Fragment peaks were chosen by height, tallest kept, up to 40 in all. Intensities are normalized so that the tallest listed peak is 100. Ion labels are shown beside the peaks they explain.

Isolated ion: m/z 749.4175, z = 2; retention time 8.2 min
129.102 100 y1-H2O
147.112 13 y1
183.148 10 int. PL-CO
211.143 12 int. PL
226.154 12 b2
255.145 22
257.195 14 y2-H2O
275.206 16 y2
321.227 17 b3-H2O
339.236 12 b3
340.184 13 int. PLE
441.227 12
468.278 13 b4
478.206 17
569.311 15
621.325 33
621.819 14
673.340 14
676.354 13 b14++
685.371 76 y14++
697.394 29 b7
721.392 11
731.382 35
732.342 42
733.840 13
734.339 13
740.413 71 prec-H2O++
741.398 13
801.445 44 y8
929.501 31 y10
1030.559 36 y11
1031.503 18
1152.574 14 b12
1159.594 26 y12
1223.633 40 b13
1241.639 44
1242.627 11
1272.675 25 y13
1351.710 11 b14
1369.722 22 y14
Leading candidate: KPLETGAPEASAAKK
P(correct): 0.99
Formula: C65H112N18O22
Calculated monoisotopic mass: 1496.8199 Da
Explained intensity: 67%
Bonds covered: 9 of 14
Observed mass: 1496.820 Da
Stretches of unproven order: G6-A7, P8-A12

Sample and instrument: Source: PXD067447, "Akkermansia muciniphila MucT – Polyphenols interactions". Organism(s): Akkermansia muciniphila ATCC BAA-835. Experimental condition: strain: MucT (ATCC BAA-835); material: cells; medium: basal medium; treatment: vehicle control; time: 21 h. Proteins were cut into peptides with trypsin. Spectra from Orbitrap Exploris 480, fragmentation method HCD.